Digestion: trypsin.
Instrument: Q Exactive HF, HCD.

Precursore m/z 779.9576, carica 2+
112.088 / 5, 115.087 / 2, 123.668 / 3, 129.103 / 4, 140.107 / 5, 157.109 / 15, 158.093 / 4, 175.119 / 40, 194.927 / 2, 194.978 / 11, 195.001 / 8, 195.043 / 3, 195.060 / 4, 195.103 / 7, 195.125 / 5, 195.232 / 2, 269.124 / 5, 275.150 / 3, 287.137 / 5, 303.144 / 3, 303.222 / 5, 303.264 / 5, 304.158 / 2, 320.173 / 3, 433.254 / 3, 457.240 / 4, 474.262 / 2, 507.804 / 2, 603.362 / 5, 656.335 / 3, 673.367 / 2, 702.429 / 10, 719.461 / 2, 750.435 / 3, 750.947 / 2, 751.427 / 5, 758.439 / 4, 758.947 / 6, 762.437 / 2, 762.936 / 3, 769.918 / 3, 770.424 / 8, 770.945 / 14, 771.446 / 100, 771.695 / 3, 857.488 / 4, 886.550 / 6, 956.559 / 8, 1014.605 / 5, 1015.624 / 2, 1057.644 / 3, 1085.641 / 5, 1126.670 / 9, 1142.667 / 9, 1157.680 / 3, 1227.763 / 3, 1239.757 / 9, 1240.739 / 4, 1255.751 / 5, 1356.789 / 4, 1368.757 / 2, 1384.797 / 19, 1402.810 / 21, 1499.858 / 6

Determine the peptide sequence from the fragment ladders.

Precursor at m/z 779.9576 and 2+, hence neutral mass 1557.901 Da.

For the y series, read from the C-terminus and start from water plus a proton (19.018):
y1 175.119: +156.101 = R
y2 304.158: +129.039 = E
y4 474.262: +170.104 = possibly A + V, or G + L/I
y6 673.367: +199.105 = possibly A + Q
y? 857.488: +184.121 = possibly A + L/I
y? 956.559: +99.071 = V
y? 1126.670: +170.111 = possibly A + V, or G + L/I
y? 1239.757: +113.087 = L/I
y? 1402.810: +163.053 = Y
Taking the last y ion from MH+ leaves 156.10 = R

b series, read from the N-terminus, starting from a proton (1.007):
b2 320.173: +319.166 = possibly R + Y
b3 433.254: +113.081 = L/I
b5 603.362: +170.108 = possibly A + V, or G + L/I
b6 702.429: +99.067 = V
b? 886.550: +184.121 = possibly A + L/I
b? 1014.605: +128.055 = Q
b? 1085.641: +71.036 = A
b? 1142.667: +57.026 = G
b? 1255.751: +113.084 = L/I
b? 1384.797: +129.046 = E
The whole peptide (MH+ - H2O) lies 156.10 above the last b ion, matching R

Reading, N- to C-terminus: RYL(170.108 Da)V(184.121 Da)QAGLER (unresolved stretches are given as masses). Any L could be I.

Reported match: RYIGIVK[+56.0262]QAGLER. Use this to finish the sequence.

170.108: GI, 170.106 by calculation
184.121: K[+56.0262], 184.121 by calculation
Total: 1557.899 Da calculated, 1557.901 Da from the precursor.

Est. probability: 0.90
Annotation: y1 175.119 | y2 304.158 | y4 474.262 | y6 673.367 | y7 857.488 | y8 956.559 | y10 1126.670 | y11 1239.757 | y12 1402.810 | b2 320.173 | b3 433.254 | b5 603.362 | b6 702.429 | b7 886.550 | b8 1014.605 | b8(2+) 507.804 | b9 1085.641 | b10 1142.667 | b11 1255.751 | b12 1384.797 | y1-18 157.109 | y1-17 158.093 | y2-17 287.137 | y4-17 457.240 | y6-17 656.335 | b2-17 303.144 | a9 1057.644 | a11 1227.763 | precursor-18(2+) 770.945 | precursor-17(2+) 771.446 | immonium R-17 112.088